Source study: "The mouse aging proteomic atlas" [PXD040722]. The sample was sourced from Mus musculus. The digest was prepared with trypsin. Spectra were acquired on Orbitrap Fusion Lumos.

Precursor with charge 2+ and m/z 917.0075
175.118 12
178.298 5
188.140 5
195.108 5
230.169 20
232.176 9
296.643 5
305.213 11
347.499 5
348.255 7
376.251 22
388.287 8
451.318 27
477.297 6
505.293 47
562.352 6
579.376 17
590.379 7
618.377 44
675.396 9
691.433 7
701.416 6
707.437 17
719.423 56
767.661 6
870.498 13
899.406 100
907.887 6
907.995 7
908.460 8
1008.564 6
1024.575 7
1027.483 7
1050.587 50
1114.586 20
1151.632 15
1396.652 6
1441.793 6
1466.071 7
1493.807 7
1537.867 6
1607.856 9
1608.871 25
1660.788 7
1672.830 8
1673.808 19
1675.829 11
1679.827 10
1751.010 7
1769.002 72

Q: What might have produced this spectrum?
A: (tmtpro)-AEITPM(ox)YGAQK(tmtpro)
Probability correct: 0.99
Runners-up: none close

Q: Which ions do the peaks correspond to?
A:
- cleaved tag, 305.21
- a1, 348.26
- b1, 376.25
- y1, 451.32
- a2, 477.30
- b2, 505.29
- y2-NH3, 562.35
- y2, 579.38
- a3, 590.38
- b3, 618.38
- a4, 691.43
- b4-H2O, 701.42
- y4, 707.44
- b4, 719.42
- y5, 870.50
- parent-H2O++, 908.00
- y7-CH4SO, 1050.59
- y7, 1114.59
- y8-CH4SO, 1151.63